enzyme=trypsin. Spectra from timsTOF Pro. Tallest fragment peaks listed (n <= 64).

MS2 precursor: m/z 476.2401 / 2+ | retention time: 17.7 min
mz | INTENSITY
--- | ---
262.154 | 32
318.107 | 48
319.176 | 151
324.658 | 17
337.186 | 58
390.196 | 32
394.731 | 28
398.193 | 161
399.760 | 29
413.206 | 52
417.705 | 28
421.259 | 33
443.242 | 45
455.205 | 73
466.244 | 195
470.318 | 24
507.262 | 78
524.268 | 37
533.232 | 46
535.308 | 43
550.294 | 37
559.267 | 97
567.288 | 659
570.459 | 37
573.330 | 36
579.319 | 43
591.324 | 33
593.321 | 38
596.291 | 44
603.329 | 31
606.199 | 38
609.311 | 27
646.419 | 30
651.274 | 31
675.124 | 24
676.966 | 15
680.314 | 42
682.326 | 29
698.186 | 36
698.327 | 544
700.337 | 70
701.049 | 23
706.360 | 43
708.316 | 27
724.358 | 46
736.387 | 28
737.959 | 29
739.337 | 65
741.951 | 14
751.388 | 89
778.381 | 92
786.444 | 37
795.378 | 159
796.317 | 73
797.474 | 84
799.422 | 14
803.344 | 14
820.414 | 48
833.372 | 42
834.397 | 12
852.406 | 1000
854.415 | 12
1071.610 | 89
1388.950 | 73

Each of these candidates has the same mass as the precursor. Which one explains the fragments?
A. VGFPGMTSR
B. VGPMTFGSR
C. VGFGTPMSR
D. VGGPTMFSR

Answer: B
Count the b and y ions that match: 5 for A, 8 for B, 5 for C and 4 for D.

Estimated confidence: 0.99
Fragment ions: 852.406 [y8], 567.288 [y5], 698.327 [y6], 466.244 [y4], 398.193 [y7^2], 795.378 [y7], 319.176 [y3], 680.314 [y6-H2O], 262.154 [y2], 417.705 [y8-H2O^2], 834.397 [y8-H2O]